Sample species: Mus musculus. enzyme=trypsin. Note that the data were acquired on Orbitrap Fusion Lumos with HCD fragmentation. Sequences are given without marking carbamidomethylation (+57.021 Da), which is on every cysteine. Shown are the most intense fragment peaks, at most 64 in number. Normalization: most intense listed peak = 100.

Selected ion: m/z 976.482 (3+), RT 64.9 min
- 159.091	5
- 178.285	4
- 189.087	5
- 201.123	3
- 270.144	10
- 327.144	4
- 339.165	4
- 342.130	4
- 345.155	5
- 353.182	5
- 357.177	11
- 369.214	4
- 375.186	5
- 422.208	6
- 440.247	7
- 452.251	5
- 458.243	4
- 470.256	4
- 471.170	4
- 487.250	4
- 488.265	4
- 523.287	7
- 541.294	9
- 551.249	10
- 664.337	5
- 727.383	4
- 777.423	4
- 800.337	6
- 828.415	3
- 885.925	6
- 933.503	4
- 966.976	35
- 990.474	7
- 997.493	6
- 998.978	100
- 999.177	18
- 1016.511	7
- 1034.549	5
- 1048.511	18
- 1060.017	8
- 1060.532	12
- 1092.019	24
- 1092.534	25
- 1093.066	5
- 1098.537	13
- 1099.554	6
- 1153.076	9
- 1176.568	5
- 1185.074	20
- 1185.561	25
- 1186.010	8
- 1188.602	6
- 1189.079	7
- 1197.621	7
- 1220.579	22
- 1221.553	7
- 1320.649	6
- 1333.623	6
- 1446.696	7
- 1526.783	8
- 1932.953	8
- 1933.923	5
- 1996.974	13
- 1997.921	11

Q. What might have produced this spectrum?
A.
- TSVSLAWSVPEDEGGSKVTGYLIEM[+15.9949]QK, secure, 99%

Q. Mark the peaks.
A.
Imm-W: 159.091
b(2)+: 189.087
int SL: 201.123
b(3)-H2O+: 270.144
int AWS-H2O: 327.144
int PED: 342.130
int AWS: 345.155
b(4)-H2O+: 357.177
b(4)+: 375.186
y(3)+: 422.208
b(5)-H2O+: 470.256
int PEDE: 471.170
y(4)-CH4SO+: 487.250
b(5)+: 488.265
b(6)-H2O+: 541.294
y(4)+: 551.249
y(5)+: 664.337
b(7)-H2O+: 727.383
y(6)+: 777.423
y(15)++: 828.415
y(16)++: 885.925
y(8)-CH4SO+: 933.503
y(18)-CH4SO++: 966.976
y(18)-NH3++: 990.474
y(8)+: 997.493
y(18)++: 998.978
y(19)-CH4SO++: 1016.511
y(9)-CH4SO+: 1034.549
y(19)++: 1048.511
y(20)++: 1092.019
y(9)+: 1098.537
y(21)-NH3++: 1176.568
y(21)++: 1185.074
b(23)++: 1189.079
y(10)+: 1197.621
y(22)++: 1220.579
y(24)++: 1320.649
y(14)+: 1526.783
y(18)-CH4SO+: 1932.953
y(18)+: 1996.974

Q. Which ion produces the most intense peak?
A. m/z 998.978 is labelled y(18)++, which refers to the last 18 residues (PEDEGGSKVTGYLIEMQK), charge 2+.

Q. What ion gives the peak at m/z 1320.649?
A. It is y(24)++ at m/z 1320.649: the last 24 residues (SLAWSVPEDEGGSKVTGYLIEMQK), charge 2+.

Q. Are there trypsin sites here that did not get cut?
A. 1: after K17.